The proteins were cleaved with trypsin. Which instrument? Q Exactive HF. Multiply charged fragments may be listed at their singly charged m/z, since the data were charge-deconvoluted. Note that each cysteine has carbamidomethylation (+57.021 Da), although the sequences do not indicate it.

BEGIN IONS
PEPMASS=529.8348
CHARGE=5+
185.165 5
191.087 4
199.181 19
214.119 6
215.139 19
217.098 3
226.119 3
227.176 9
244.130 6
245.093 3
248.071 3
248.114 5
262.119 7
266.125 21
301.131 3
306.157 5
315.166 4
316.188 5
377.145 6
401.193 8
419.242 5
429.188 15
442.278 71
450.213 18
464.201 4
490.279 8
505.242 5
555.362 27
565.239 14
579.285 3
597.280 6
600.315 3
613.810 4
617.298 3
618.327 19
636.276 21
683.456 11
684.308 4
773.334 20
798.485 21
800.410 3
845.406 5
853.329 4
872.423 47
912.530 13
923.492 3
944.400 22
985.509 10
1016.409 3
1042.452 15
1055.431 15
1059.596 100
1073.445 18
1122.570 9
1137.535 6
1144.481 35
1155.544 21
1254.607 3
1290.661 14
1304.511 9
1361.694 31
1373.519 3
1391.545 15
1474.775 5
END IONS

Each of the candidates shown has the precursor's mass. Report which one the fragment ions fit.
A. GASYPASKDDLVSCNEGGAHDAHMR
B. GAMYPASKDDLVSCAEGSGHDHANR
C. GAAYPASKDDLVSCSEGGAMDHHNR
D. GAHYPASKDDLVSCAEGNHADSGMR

GAHYPASKDDLVSCAEGNHADSGMR, option D. Matches among the b and y ions: 1 for A, 0 for B, 0 for C and 17 for D.

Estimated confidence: almost certain, 99%
Fragment annotation:
- y11, 1144.481
- y9, 944.400
- b11, 1155.544
- y6, 636.276
- b3, 266.125
- y7, 773.334
- y10, 1073.445
- y4, 450.213
- y10-H2O, 1055.431
- y13, 1391.545
- b4, 429.188
- b10, 1042.452
- y5, 565.239
- y12, 1304.511
- a4, 401.193
- b6, 597.280
- b11-H2O, 1137.535
- b3-H2O, 248.114
- y2, 306.157
- b7, 684.308
- y13-H2O, 1373.519
- y4-NH3²⁺, 217.098
- b12, 1254.607